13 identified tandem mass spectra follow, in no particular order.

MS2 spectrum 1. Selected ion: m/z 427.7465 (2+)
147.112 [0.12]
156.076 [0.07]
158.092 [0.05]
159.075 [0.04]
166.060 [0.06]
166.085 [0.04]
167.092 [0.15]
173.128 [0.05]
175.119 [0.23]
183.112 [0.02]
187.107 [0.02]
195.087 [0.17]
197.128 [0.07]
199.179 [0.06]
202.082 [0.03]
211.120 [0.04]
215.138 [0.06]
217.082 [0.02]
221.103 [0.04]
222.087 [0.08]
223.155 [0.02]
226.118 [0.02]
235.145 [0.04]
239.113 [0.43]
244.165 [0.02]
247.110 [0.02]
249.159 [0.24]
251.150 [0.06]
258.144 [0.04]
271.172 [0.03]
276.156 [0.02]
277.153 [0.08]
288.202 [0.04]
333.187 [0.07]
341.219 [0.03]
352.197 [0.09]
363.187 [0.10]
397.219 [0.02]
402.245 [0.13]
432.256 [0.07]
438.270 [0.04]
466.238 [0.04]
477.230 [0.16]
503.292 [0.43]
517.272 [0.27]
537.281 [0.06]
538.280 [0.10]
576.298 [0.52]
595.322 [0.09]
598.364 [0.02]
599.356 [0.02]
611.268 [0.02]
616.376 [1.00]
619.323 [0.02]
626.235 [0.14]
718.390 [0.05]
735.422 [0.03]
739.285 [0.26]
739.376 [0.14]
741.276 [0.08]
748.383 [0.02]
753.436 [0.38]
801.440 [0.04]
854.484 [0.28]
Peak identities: 175.119 -> y1+ +R, 288.202 -> y2+ +L, 402.245 -> y3+ +N, 503.292 -> y4+ +T, 616.376 -> y5+ +L, 753.436 -> y6+ +H, 239.113 -> b2+ +TH, 352.197 -> b3+ +L, 158.092 -> y1-NH3+, 271.172 -> y2-NH3+, 598.364 -> y5-H2O+, 599.356 -> y5-NH3+, 735.422 -> y6-H2O+, 221.103 -> b2-H2O+, 211.120 -> a2+, 854.484 -> precursor+, 197.128 -> LT-H2O internal, 215.138 -> LT internal, 223.155 -> HL-CO internal, 251.150 -> HL internal, 466.238 -> HLTN internal
First choice: THLTNLR
Conf.: 99%
Theoretical neutral mass: 853.4770 Da
Error: +1.7 ppm
Share of listed intensity explained: 48%
Backbone bonds with an ion: 6 of 6
Precursor neutral mass: 853.478 Da

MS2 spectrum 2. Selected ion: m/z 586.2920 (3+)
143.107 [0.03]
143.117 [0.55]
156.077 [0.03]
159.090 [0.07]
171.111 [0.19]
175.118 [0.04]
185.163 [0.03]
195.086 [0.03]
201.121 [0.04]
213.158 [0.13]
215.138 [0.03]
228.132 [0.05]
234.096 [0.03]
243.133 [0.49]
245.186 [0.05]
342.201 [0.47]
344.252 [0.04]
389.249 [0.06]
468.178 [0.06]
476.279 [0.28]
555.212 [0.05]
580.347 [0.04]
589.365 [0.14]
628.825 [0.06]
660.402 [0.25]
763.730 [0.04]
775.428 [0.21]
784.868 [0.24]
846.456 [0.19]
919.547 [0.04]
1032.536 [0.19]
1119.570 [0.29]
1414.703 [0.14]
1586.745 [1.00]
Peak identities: 175.118 -> y1+ +R, 389.249 -> y3+ +TI, 476.279 -> y4+ +S, 589.365 -> y5+ +L, 660.402 -> y6+ +A, 775.428 -> y7+ +D, 846.456 -> y8+ +A, 1032.536 -> y9+ +W, 1119.570 -> y10+ +S, 628.825 -> y11++ +H, 1414.703 -> y13+ +TG, 1586.745 -> y15+ +GD, 171.111 -> b2+ +GL, 228.132 -> b3+ +G, 784.868 -> y15-H2O++, 143.117 -> a2+, 195.086 -> GH internal, 201.121 -> LS internal, 215.138 -> TI internal, 159.090 -> imm W
First choice: GLGDTGHSWADALSTIR
Conf.: 99%
Theoretical neutral mass: 1755.8540 Da
Error: +0.1 ppm
Share of listed intensity explained: 73%
Backbone bonds with an ion: 13 of 16
Precursor neutral mass: 1755.854 Da

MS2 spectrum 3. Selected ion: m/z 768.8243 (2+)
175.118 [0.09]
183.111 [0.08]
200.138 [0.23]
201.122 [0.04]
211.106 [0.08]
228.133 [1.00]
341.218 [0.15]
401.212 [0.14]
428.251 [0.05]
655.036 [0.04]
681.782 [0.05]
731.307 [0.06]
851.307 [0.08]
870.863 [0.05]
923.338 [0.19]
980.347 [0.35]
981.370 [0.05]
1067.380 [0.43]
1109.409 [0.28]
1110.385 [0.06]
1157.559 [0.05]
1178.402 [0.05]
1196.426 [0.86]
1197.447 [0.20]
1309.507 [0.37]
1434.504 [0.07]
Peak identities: 175.118 -> y1+ +R, 401.212 -> y3+ +PE, 923.338 -> y5+ +NC(+305.07), 980.347 -> y6+ +G, 1109.409 -> y7+ +E, 1196.426 -> y8+ +S, 1309.507 -> y9+ +I, 228.133 -> b2+ +IN, 341.218 -> b3+ +I, 428.251 -> b4+ +S, 1178.402 -> y8-H2O+, 211.106 -> b2-NH3+, 200.138 -> a2+, 183.111 -> IS-H2O internal, 201.122 -> IS internal
First choice: INISEGNC(+305.07)PER
Conf.: 85%
Theoretical neutral mass: 1535.6344 Da
Error: -0.3 ppm
Share of listed intensity explained: 78%
Backbone bonds with an ion: 7 of 10
Precursor neutral mass: 1535.634 Da

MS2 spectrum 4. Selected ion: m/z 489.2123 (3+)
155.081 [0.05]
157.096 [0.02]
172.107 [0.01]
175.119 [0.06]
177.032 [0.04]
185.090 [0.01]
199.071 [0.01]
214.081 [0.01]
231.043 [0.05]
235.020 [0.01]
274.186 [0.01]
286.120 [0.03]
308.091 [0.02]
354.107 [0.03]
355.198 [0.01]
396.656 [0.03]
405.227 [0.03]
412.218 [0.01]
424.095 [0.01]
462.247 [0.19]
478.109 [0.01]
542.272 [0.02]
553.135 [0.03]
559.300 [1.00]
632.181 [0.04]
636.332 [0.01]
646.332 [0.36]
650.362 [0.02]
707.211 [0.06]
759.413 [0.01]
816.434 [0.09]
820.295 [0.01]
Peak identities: 175.119 -> y1+ +R, 274.186 -> y2+ +V, 405.227 -> y3+ +M, 462.247 -> y4+ +G, 559.300 -> y5+ +P, 646.332 -> y6+ +S, 759.413 -> y7+ +L, 816.434 -> y8+ +G, 553.135 -> b3+ +C(+305.07)SG, 707.211 -> b5+ +PG, 820.295 -> b6+ +L, 542.272 -> y5-NH3+, 478.109 -> b2-H2O+, 632.181 -> b4-H2O+, 155.081 -> GP internal, 157.096 -> SP-CO internal, 185.090 -> SP internal, 286.120 -> PGM internal, 355.198 -> PGLS internal
First choice: C(+305.07)SGPGLSPGMVR
Conf.: 85%
Theoretical neutral mass: 1464.6160 Da
Error: -0.6 ppm
Share of listed intensity explained: 89%
Backbone bonds with an ion: 9 of 11
Precursor neutral mass: 1464.615 Da

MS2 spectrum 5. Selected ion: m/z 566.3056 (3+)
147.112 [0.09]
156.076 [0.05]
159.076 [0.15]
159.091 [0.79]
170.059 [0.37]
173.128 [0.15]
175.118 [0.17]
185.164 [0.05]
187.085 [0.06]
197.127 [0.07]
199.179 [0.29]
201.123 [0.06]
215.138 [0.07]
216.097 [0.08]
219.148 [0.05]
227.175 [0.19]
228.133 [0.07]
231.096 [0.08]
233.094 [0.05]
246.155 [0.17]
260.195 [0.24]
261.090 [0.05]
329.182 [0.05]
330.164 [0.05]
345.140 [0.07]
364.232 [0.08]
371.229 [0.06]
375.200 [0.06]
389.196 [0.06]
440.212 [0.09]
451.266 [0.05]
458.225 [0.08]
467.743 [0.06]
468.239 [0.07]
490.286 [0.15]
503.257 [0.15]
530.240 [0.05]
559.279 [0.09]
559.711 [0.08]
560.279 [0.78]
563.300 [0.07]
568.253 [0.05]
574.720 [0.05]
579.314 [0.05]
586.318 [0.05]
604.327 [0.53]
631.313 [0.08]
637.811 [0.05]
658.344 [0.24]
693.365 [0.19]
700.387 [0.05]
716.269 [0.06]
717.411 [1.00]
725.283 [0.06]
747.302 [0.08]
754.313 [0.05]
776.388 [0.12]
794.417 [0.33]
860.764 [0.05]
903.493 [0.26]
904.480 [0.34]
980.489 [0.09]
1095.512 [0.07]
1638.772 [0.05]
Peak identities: 147.112 -> y1+ +K, 260.195 -> y2+ +L, 490.286 -> y4+ +TE, 604.327 -> y5+ +N, 717.411 -> y6+ +L, 903.493 -> y7+ +W, 227.175 -> b2+ +LL, 364.232 -> b3+ +H, 451.266 -> b4+ +S, 579.314 -> b5+ +Q, 693.365 -> b6+ +N, 794.417 -> b7+ +T, 980.489 -> b8+ +W, 371.229 -> y3-H2O+, 586.318 -> y5-H2O+, 700.387 -> y6-NH3+, 389.196 -> b7-NH3++, 199.179 -> a2+, 216.097 -> SQ internal, 228.133 -> LN internal, 231.096 -> TE internal, 329.182 -> LNT internal, 345.140 -> NTE internal, 458.225 -> LNTE internal, 159.091 -> imm W
First choice: LLHSQNTWLNTELK
Conf.: 99%
Theoretical neutral mass: 1695.8944 Da
Error: +0.3 ppm
Share of listed intensity explained: 53%
Backbone bonds with an ion: 11 of 13
Precursor neutral mass: 1695.895 Da

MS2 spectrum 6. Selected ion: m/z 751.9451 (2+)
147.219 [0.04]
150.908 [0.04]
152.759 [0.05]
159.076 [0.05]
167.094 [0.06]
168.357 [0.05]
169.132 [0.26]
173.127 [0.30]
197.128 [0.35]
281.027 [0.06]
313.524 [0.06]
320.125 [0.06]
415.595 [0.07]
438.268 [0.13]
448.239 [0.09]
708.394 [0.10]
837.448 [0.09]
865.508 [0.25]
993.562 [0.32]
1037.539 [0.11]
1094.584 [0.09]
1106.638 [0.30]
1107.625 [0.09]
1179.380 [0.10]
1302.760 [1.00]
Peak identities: 865.508 -> y7+, 993.562 -> y8+ +Q, 1106.638 -> y9+ +I, 1302.760 -> y11+ +PV, 173.127 -> a2+, 169.132 -> PV-CO internal, 197.128 -> PV internal, 438.268 -> PVIQ internal
First choice: SIPVIQIVYETLK
Conf.: 85%
Theoretical neutral mass: 1501.8756 Da
Error: +0.0 ppm
Share of listed intensity explained: 71%
Backbone bonds with an ion: 4 of 12
Precursor neutral mass: 1501.876 Da

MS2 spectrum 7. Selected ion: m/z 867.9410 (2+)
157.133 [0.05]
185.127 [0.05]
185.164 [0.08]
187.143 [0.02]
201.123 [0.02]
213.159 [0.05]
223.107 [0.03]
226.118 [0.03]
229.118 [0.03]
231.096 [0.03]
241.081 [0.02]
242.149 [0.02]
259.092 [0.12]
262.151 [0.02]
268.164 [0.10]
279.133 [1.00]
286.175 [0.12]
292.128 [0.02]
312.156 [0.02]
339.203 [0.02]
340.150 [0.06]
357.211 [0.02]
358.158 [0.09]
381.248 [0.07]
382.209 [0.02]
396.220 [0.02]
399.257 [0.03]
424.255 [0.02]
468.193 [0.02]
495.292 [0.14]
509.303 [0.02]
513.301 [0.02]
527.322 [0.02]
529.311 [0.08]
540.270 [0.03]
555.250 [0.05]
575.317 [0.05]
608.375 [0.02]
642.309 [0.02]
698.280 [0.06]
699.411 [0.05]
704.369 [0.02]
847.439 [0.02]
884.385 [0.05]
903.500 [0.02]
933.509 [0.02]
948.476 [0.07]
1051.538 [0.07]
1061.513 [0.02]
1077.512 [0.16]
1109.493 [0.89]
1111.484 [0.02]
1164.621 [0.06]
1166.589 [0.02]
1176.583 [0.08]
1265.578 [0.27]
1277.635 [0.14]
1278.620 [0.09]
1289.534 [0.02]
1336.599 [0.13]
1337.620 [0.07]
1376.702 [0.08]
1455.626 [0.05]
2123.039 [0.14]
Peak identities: 468.193 -> y3+ +C(+119.00)VK, 698.280 -> y5+ +TE, 884.385 -> y7+ +SV, 1109.493 -> y9+ +PQ, 555.250 -> y9++, 1265.578 -> y11+ +GV, 1336.599 -> y12+ +A, 185.127 -> b2+ +AI, 286.175 -> b3+ +T, 399.257 -> b4+ +I, 527.322 -> b6+ +AG, 268.164 -> b3-H2O+, 381.248 -> b4-H2O+, 509.303 -> b6-H2O+, 608.375 -> b7-H2O+, 157.133 -> a2+, 242.149 -> IAG internal, 382.209 -> GVPQ internal, 642.309 -> PQSVTE internal
First choice: AITIAGVPQSVTEC(+119.00)VK
Conf.: 85%
Theoretical neutral mass: 1733.8692 Da
Error: -1.0 ppm
Share of listed intensity explained: 38%
Backbone bonds with an ion: 9 of 15
Precursor neutral mass: 1733.867 Da

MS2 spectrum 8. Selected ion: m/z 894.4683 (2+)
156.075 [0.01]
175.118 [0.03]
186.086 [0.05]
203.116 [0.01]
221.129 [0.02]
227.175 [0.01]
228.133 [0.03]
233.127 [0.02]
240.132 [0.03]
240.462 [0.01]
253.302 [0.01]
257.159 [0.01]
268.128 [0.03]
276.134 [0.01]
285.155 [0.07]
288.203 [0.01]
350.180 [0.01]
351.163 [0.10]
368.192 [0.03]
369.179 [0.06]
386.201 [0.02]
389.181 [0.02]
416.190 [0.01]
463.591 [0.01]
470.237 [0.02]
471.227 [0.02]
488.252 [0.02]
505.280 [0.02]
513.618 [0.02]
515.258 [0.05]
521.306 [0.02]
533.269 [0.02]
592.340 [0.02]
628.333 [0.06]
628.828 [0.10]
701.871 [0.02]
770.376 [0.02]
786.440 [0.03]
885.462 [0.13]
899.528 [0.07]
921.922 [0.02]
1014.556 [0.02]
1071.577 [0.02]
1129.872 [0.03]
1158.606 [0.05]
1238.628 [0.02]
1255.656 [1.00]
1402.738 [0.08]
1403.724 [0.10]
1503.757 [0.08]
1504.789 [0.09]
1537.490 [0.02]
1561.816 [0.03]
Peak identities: 175.118 -> y1+ +R, 288.203 -> y2+ +I, 786.440 -> y6+, 899.528 -> y7+ +I, 1014.556 -> y8+ +D, 1071.577 -> y9+ +G, 1158.606 -> y10+ +S, 1255.656 -> y11+ +P, 628.333 -> y11++, 1402.738 -> y12+ +F, 701.871 -> y12++, 1503.757 -> y13+ +T, 186.086 -> b2+ +QG, 285.155 -> b3+ +V, 386.201 -> b4+ +T, 533.269 -> b5+ +F, 1238.628 -> y11-NH3+, 268.128 -> b3-NH3+, 368.192 -> b4-H2O+, 369.179 -> b4-NH3+, 515.258 -> b5-H2O+, 257.159 -> a3+, 885.462 -> precursor-H2O++, 227.175 -> LI internal, 389.181 -> FPSG internal
First choice: QGVTFPSGDIQEQLIR
Conf.: 99%
Theoretical neutral mass: 1786.9214 Da
Error: +0.4 ppm
Share of listed intensity explained: 70%
Backbone bonds with an ion: 11 of 15
Precursor neutral mass: 1786.922 Da

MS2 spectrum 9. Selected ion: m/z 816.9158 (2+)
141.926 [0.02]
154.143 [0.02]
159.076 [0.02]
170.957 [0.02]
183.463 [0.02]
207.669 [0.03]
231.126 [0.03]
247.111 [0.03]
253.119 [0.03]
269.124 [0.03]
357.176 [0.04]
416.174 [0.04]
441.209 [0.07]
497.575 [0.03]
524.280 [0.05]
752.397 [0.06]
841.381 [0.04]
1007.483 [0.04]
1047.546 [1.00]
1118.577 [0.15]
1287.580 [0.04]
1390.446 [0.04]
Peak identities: 441.209 -> y4+, 752.397 -> y7+ +PLT, 1047.546 -> y10+ +PPT, 524.280 -> y10++, 1118.577 -> y11+ +A, 159.076 -> b2+ +GT, 416.174 -> b4+ +QE, 269.124 -> b3-H2O+, 357.176 -> QEV internal
First choice: GTQEVAPPTPLTPTSH
Conf.: 90%
Theoretical neutral mass: 1631.8155 Da
Error: +0.9 ppm
Share of listed intensity explained: 78%
Backbone bonds with an ion: 6 of 15
Precursor neutral mass: 1631.817 Da

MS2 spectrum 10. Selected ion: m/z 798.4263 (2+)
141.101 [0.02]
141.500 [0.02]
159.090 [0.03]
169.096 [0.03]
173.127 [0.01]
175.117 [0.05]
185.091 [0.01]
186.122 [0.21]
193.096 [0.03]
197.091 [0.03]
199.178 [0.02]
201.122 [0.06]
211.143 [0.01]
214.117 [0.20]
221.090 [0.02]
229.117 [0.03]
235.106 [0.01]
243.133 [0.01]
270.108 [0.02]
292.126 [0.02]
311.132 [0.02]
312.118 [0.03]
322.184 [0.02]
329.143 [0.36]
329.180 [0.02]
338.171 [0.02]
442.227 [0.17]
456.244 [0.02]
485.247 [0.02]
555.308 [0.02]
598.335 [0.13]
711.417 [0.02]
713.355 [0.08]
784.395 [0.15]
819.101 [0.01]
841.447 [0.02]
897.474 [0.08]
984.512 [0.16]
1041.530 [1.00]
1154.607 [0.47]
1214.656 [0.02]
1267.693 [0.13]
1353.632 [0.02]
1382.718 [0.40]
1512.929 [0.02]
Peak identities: 175.117 -> y1+ +R, 322.184 -> y2+ +F, 485.247 -> y3+ +Y, 598.335 -> y4+ +L, 713.355 -> y5+ +D, 784.395 -> y6+ +A, 897.474 -> y7+ +L, 984.512 -> y8+ +S, 1041.530 -> y9+ +G, 1154.607 -> y10+ +L, 1267.693 -> y11+ +L, 1382.718 -> y12+ +D, 214.117 -> b2+ +NV, 329.143 -> b3+ +D, 442.227 -> b4+ +L, 555.308 -> b5+ +L, 197.091 -> b2-NH3+, 311.132 -> b3-H2O+, 312.118 -> b3-NH3+, 186.122 -> a2+, 173.127 -> SL-CO internal, 201.122 -> SL internal, 229.117 -> DL internal, 329.180 -> GSLA internal
First choice: NVDLLGSLADLYFR
Conf.: 99%
Theoretical neutral mass: 1594.8355 Da
Error: +1.6 ppm
Share of listed intensity explained: 91%
Backbone bonds with an ion: 12 of 13
Precursor neutral mass: 1594.838 Da

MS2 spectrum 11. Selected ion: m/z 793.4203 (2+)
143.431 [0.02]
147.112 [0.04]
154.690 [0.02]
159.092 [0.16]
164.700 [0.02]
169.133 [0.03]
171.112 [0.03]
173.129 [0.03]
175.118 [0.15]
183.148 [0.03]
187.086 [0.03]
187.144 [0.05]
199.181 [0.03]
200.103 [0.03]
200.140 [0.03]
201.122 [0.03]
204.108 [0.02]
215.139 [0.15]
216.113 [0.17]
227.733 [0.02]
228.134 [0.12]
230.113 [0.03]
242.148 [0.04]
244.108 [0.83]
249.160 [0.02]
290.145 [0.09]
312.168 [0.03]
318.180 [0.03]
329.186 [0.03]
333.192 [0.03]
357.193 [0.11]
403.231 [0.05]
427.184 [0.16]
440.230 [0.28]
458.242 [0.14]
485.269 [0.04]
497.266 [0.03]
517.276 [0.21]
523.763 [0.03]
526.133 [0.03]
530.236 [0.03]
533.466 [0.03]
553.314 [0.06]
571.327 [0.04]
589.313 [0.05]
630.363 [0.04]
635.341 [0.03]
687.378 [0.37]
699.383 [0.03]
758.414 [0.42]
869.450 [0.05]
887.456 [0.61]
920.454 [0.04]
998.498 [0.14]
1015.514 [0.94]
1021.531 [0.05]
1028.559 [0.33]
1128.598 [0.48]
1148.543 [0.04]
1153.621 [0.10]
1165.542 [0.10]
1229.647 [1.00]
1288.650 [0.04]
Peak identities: 175.118 -> y1+ +R, 290.145 -> y2+ +D, 403.231 -> y3+ +L, 517.276 -> y4+ +N, 630.363 -> y5+ +I, 687.378 -> y6+ +G, 758.414 -> y7+ +A, 887.456 -> y8+ +E, 1015.514 -> y9+ +Q, 1128.598 -> y10+ +L, 1229.647 -> y11+ +T, 244.108 -> b2+ +GW, 357.193 -> b3+ +I, 458.242 -> b4+ +T, 571.327 -> b5+ +L, 699.383 -> b6+ +Q, 869.450 -> y8-H2O+, 998.498 -> y9-NH3+, 440.230 -> b4-H2O+, 553.314 -> b5-H2O+, 216.113 -> a2+, 171.112 -> GI internal, 187.144 -> IT-CO internal, 200.140 -> IN-CO internal, 215.139 -> IT internal, 228.134 -> IN internal, 242.148 -> LQ internal, 159.092 -> imm W
First choice: GWITLQEAGINLDR
Conf.: 99%
Theoretical neutral mass: 1584.8260 Da
Error: +0.0 ppm
Share of listed intensity explained: 81%
Backbone bonds with an ion: 12 of 13
Precursor neutral mass: 1584.826 Da

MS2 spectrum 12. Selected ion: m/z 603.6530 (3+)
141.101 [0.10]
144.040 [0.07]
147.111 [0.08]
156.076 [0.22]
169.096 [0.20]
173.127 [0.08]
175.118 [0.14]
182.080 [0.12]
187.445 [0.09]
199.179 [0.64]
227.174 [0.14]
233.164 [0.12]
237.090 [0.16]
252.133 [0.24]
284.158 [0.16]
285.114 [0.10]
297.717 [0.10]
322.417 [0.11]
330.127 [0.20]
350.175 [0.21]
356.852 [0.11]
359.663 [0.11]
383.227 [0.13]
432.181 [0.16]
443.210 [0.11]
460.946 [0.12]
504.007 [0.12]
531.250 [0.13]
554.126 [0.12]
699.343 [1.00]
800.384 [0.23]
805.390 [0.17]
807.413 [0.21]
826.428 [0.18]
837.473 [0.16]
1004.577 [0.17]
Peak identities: 156.076 -> y1+ +H, 285.114 -> y2+ +E, 432.181 -> y3+ +F, 531.250 -> y4+ +V, 699.343 -> y6+ +PA, 350.175 -> y6++, 800.384 -> y7+ +T, 227.174 -> b2+ +II, 807.413 -> b8-H2O+, 199.179 -> a2+, 141.101 -> AP-CO internal, 169.096 -> AP internal, 330.127 -> EEA internal, 383.227 -> PATI internal, 443.210 -> IEEA internal
First choice: IIEEAPATIATPAVFEH
Conf.: 90%
Theoretical neutral mass: 1807.9356 Da
Error: +0.9 ppm
Share of listed intensity explained: 58%
Backbone bonds with an ion: 7 of 16
Precursor neutral mass: 1807.937 Da

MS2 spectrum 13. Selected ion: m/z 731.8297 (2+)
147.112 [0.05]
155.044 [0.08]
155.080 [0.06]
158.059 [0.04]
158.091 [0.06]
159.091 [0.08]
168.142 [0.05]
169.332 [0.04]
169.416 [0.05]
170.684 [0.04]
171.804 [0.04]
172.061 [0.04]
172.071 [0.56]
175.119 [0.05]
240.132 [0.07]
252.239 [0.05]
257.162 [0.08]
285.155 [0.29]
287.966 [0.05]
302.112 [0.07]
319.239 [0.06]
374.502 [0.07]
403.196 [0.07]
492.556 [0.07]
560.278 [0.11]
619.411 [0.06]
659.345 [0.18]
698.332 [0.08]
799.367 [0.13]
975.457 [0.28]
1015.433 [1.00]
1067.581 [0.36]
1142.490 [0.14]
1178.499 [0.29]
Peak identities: 147.112 -> y1+ +K, 799.367 -> y7+, 1015.433 -> y9+ +SE, 1178.499 -> y10+ +Y, 172.071 -> b2+ +GN, 285.155 -> b3+ +L, 155.044 -> b2-NH3+, 257.162 -> a3+
First choice: GNLYSEGDCTYLK
Conf.: 90%
Theoretical neutral mass: 1461.6446 Da
Error: +0.2 ppm
Share of listed intensity explained: 52%
Backbone bonds with an ion: 5 of 12
Precursor neutral mass: 1461.645 Da

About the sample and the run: Species: Homo sapiens. HCT116 cells, doxorubicin 1 µM and biotin 50 µM for 24 h, RIPA lysis, streptavidin bead enrichment of biotinylated proteins, on-bead trypsin digestion, label-free LC-MS/MS on Q Exactive (HCD). Protease: trypsin. The mass spectrometer was Q Exactive. Where isotope peaks gave a fragment's charge, it was converted to its singly charged m/z.